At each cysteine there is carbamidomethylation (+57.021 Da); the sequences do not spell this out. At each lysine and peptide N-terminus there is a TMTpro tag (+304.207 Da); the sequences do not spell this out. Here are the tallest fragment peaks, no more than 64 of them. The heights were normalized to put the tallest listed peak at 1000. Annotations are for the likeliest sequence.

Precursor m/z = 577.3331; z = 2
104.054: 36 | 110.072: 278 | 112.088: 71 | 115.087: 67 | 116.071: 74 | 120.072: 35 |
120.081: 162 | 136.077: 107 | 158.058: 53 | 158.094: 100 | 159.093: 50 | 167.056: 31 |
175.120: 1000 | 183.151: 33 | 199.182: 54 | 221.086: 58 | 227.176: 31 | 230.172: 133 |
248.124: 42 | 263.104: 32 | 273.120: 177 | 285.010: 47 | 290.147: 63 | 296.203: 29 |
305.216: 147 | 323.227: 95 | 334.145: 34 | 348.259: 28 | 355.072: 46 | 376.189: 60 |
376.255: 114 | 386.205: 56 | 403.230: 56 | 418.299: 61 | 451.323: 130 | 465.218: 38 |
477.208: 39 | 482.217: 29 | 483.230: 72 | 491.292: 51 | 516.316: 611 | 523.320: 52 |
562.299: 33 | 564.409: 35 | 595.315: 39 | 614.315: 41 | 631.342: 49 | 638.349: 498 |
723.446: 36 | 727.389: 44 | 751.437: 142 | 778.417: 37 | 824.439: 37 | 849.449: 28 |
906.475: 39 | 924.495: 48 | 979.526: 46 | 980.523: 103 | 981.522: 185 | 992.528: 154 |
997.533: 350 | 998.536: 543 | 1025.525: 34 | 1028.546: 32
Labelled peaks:
- 175.120: y1 +R
- 290.147: y2 +D
- 403.230: y3 +I
- 516.316: y4 +I
- 631.342: y5 +D
- 778.417: y6 +F
- 376.255: b1 +A
- 523.320: b2 +F
- 638.349: b3 +D
- 751.437: b4 +I
- 979.526: b6 +ID
- 158.094: y1-NH3
- 273.120: y2-NH3
- 386.205: y3-NH3
- 614.315: y5-NH3
- 348.259: a1
- 199.182: int II-CO
- 227.176: int II
- 263.104: int FD
- 376.189: int FDI
- 112.088: Imm-R-NH3
- 120.081: Imm-F
- 305.216: intact tag
Match: AFDIIDR (prob. 99%)
Modifications: only the fixed ones
Calculated monoisotopic mass: 1152.6464 Da
Backbone bonds with an ion: 6 of 6
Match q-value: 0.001
Species: Mus musculus
Order not shown by the fragments: none

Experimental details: Species: Mus musculus. Sample details: material: medial prefrontal cortex. Protease: trypsin. Run on Orbitrap Fusion Lumos.